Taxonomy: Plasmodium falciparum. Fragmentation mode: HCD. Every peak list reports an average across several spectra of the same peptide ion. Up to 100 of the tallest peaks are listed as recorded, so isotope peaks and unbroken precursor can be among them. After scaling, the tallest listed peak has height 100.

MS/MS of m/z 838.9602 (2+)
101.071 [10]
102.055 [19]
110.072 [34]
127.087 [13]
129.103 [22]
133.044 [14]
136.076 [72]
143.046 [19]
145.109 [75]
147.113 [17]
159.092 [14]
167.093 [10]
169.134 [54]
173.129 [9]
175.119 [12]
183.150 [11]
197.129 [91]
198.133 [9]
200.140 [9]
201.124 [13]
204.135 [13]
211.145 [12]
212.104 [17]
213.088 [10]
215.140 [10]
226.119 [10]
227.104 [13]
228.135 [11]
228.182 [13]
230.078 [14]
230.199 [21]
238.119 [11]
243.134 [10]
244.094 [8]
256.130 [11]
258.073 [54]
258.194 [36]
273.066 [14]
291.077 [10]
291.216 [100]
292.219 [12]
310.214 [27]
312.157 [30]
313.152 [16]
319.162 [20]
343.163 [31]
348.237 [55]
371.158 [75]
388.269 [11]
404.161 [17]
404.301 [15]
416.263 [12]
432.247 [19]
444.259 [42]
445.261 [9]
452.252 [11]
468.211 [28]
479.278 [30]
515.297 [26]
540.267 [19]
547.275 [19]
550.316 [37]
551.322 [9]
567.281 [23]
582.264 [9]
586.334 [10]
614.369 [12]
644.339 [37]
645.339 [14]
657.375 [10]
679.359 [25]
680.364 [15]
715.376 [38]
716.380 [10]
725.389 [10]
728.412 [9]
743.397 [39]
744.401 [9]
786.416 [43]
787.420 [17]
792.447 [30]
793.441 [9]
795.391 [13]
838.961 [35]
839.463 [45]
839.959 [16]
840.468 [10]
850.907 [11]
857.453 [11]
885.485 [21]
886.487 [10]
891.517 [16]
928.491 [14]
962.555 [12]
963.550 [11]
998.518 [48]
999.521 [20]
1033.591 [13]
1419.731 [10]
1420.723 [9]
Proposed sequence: (itraq4)-IGEAEAAVIEAMGK(itraq4), probability 0.99
Mods: an iTRAQ 4-plex tag on the N-terminus and an iTRAQ 4-plex tag on K14
Elemental formula: C67[13C]6H125N17[15N]2O23S
Calculated monoisotopic mass: 1675.9058 Da
Explained intensity: 44%
Backbone bonds with an ion: 12 of 13
Order not fixed by the main ion series: G2-E3
Assignments: 102.055 (immonium E), 145.109 (tag ion), 230.199 (a1+), 258.194 (b1+), 291.216 (y1+), 292.219 (y1+ iso1), 343.163 (internal AEAA), 348.237 (y2+), 416.263 (a3+), 444.259 (b3+), 445.261 (b3+ iso1), 479.278 (y3+), 515.297 (b4+), 550.316 (y4+), 551.322 (y4+ iso1), 644.339 (b5+), 645.339 (b5+ iso1), 679.359 (y5+), 680.364 (y5+ iso1), 715.376 (b6+), 716.380 (b6+ iso1), 786.416 (b7+), 787.420 (b7+ iso1), 792.447 (y6+), 793.441 (y6+ iso1), 838.961 (parent++), 839.463 (parent++ iso1), 839.959 (parent++ iso2), 840.468 (parent++ iso3), 885.485 (b8+), 886.487 (b8+ iso1), 891.517 (y7+), 962.555 (y8+), 963.550 (y8+ iso1), 1033.591 (y9+), 1419.731 (y13+), 1420.723 (y13+ iso1)